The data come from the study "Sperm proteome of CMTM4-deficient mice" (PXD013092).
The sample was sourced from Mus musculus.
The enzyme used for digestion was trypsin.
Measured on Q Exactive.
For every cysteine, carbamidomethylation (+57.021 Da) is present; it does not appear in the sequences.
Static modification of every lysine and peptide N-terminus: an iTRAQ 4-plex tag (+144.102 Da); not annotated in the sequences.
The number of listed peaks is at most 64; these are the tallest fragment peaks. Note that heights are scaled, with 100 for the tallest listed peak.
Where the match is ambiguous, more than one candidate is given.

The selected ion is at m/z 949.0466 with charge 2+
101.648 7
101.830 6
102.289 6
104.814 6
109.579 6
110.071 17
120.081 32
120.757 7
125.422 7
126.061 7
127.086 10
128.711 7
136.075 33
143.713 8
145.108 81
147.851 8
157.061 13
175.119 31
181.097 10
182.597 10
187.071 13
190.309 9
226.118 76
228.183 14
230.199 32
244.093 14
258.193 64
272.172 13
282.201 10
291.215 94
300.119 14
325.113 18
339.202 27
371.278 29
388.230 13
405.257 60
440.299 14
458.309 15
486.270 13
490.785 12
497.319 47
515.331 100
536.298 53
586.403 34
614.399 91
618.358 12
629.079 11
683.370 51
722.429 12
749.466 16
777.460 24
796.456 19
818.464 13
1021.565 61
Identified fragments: y1 at 291.215 | y2 at 405.257 | y3 at 536.298 | y4 at 683.370 | y5 at 796.456 | y7 at 1021.565 | b1 at 258.193 | b2 at 371.278 | b3 at 458.309 | b4 at 515.331 | b5 at 614.399 | b6 at 777.460 | y2-NH3 at 388.230 | b3-H2O at 440.299 | b4-H2O at 497.319 | a1 at 230.199 | a5 at 586.403 | a6 at 749.466 | int PQ at 226.118 | int PQI at 339.202 | int PQIF at 486.270 | imm(F) at 120.081 | imm(Y) at 136.075 | whole tag at 145.108
Plausible peptides:
1) LLSGVYVPQIFMNK: very high
Mods: only the fixed ones | Theoretical neutral mass: 1896.0787 Da | Matched intensity: 77% | Backbone bonds with an ion: 12 of 13 | Protein match: Dynein axonemal heavy chain 2 (Dnah2, P0C6F1) | Protein positions: 209-222 | Taxon: Mus musculus | Observed mass: 1896.079 Da | Order not fixed by the main ion series: P8-Q9